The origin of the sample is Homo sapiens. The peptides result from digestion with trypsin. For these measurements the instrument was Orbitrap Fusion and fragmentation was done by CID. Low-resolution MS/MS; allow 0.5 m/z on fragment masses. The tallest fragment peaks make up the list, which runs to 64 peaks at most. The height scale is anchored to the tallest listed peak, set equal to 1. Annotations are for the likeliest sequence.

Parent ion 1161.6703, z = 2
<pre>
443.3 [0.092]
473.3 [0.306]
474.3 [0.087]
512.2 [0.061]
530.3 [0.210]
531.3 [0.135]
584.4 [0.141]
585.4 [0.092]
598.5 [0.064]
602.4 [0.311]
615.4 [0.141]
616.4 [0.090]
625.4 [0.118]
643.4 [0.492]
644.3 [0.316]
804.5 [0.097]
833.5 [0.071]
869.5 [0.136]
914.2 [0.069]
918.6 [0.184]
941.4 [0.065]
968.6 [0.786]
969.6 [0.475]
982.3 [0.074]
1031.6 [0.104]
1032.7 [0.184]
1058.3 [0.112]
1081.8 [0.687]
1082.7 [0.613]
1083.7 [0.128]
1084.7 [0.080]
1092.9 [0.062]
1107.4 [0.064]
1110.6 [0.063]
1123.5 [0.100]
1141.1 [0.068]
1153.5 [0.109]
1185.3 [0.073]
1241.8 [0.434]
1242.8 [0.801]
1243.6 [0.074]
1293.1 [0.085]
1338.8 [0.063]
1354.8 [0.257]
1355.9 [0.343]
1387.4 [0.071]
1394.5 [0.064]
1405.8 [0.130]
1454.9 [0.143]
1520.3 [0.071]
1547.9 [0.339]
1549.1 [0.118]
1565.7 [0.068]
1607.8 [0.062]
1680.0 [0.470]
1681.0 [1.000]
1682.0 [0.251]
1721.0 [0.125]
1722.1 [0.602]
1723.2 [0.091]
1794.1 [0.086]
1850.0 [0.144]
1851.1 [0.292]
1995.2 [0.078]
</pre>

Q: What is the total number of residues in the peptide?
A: 17 residues long.

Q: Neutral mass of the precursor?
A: The neutral mass is 2321.326 Da, from (m/z − 1.00728) × 2.

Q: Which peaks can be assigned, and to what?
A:
y2 +PK[TMT6plex]: 473.3
y3 +E: 602.4
y5 +SD: 804.5
y6 +N: 918.6
y7 +L: 1031.6
y9 +PI: 1241.8
y10 +L: 1354.8
y13 +PEV: 1680.0
b2 +[TMT6plex]-VN: 443.3
b3 +S: 530.3
b4 +L: 643.4
b6 +PE: 869.5
b7 +V: 968.6
b8 +L: 1081.8
b14: 1721.0
b15 +E: 1850.0
y3-H2O: 584.4
b3-H2O: 512.2
b4-H2O: 625.4
a4: 615.4
y2 isotope: 474.3
b7 isotope: 969.6

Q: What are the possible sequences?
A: [TMT6plex]-VNSLPEVLPILNSDEPK[TMT6plex] - 0.99

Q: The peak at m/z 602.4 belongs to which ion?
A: m/z 602.4: y3, the last 3 residues (EPK), charge 1+.

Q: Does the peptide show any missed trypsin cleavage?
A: No.

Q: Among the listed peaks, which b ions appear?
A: b2, b3, b4, b6, b7, b8, b14 and b15.